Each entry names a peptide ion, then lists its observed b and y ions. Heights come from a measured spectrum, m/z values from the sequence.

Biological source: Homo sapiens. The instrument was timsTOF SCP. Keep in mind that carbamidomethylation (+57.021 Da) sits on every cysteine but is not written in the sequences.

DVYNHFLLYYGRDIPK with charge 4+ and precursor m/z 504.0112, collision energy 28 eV
244.1656	37	y2
343.2032	63	y6^2
357.2496	53	y3
388.6718	100	b6^2
506.2665	58	y8^2
562.8086	60	y9^2
583.2875	72	b9^2
619.3506	46	y10^2
685.3992	25	y6
761.4142	41	y12^2
889.4203	22	b7
1011.5258	23	y8

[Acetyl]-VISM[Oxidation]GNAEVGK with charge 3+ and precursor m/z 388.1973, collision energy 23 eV
303.2027	51	y3
309.1663	47	y6^2
337.6770	5	y7^2
489.2378	36	b4
546.2592	29	b5
617.3253	56	y6
674.3468	100	y7

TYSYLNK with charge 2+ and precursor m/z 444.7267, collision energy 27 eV
261.1557	59	y2
352.1503	29	b3
374.2398	29	y3
537.3031	29	y4
624.3351	100	y5
628.2977	37	b5
787.3985	15	y6

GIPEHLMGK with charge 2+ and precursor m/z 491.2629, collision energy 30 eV
335.1747	77	y3
397.2082	72	b4
448.2588	84	y4
534.2671	36	b5
585.3177	73	y5
714.3604	44	y6
811.4131	100	y7

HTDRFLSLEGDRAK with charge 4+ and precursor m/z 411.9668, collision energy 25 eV
245.1426	59	y4^2
255.6246	8	b4^2
273.6534	54	y5^2
329.1588	70	b5^2
374.2510	52	y3
385.7008	71	b6^2
429.2169	42	b7^2
485.7589	47	b8^2
489.2780	37	y4
510.2419	29	b4
546.2994	84	y5
636.3044	23	b11^2
657.3104	61	b5
675.3420	100	y6
770.3944	23	b6
788.4261	27	y7
857.4265	27	b7
875.4581	27	y8

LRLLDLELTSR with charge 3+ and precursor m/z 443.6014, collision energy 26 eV
262.1510	67	y2
363.1987	100	y3
383.2765	80	b3
476.2827	70	y4
605.3253	75	y5
611.3875	99	b5
718.4094	33	y6
724.4716	97	b6
853.5142	32	b7

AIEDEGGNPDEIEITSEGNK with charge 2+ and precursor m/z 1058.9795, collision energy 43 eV
429.1980	100	b4
534.2518	57	y5
558.2406	79	b5
635.2995	76	y6
672.2835	86	b7
748.3835	55	y7
786.3264	73	b8
877.4261	99	y8
1331.6326	9	y12

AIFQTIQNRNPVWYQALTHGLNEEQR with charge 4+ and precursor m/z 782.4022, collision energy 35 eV
332.1969	62	b3
542.2625	67	y9^2
561.2627	81	y4
593.8200	47	b10^2
598.8046	45	y10^2
634.3231	77	y11^2
691.8806	51	b12^2
698.3524	78	y12^2
779.8840	67	y13^2
788.3897	24	y6
802.4457	29	b7
845.4112	32	y7
872.9237	65	y14^2
970.9843	62	y16^2
982.4701	100	y8
1083.5178	43	y9